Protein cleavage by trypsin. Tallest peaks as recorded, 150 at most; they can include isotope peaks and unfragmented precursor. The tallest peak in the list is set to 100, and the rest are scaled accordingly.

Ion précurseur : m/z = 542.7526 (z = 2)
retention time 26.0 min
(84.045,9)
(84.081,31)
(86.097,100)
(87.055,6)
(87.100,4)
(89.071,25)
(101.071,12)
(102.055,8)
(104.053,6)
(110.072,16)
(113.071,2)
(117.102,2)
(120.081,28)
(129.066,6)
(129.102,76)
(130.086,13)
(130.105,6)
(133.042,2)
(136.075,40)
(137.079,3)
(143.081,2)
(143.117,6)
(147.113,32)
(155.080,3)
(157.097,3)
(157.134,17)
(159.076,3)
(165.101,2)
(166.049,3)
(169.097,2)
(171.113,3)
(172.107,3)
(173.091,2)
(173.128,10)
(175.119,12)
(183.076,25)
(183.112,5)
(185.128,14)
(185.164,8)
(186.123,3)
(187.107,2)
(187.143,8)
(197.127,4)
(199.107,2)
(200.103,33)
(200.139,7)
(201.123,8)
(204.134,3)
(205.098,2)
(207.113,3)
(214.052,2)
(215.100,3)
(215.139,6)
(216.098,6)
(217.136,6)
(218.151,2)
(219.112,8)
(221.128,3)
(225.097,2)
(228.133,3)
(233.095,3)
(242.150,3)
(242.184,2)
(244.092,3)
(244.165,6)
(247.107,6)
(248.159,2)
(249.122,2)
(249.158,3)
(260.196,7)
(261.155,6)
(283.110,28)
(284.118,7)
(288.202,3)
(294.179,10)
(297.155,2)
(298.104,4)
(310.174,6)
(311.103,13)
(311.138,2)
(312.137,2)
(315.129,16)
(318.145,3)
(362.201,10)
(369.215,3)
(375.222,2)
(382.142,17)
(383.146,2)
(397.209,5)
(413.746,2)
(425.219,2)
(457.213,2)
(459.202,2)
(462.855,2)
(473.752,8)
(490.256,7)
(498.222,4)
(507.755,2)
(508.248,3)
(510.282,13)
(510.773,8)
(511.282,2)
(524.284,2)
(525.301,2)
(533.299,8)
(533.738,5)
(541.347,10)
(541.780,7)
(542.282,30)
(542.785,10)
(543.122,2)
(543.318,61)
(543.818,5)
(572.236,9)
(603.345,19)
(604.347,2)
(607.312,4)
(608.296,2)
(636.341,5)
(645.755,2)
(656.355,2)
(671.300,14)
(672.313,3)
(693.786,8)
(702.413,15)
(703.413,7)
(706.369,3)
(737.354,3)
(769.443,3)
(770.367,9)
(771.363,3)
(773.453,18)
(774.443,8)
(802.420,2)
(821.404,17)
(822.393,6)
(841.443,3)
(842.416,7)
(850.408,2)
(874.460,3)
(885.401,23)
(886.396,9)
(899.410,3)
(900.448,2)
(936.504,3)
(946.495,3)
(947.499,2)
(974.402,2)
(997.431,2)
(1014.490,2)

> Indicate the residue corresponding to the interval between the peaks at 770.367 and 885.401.
The peaks are 115.034 apart, matching aspartate (D) with residue mass 115.027.

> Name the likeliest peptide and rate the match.
AQDVVDM(ox)YK - 99%

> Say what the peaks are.
84.045 imm(Q-17), 84.081 imm(K-17), 101.071 imm(Q), 104.053 imm(M), 129.102 y1-18, 130.086 y1-17, 130.105 y1-18 M+1, 136.075 imm(Y), 137.079 imm(Y) M+1, 147.113 y1, 172.107 a2, 183.076 b2-17, 200.103 b2, 298.104 b3-17, 310.174 y2, 315.129 b3, 457.213 y3, 498.222 y8-18^2, 533.738 p-18^2, 572.236 y4, 671.300 y5, 706.369 y6-64, 770.367 y6, 771.363 y6 M+1, 821.404 y7-64, 885.401 y7, 886.396 y7 M+1

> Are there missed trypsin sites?
It has none.

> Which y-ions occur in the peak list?
y1, y2, y3, y4, y5, y6 and y7.

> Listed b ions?
b2 and b3.

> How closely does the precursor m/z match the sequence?
Taking 542.7526 as the calculated m/z, the error equals 0.0 ppm.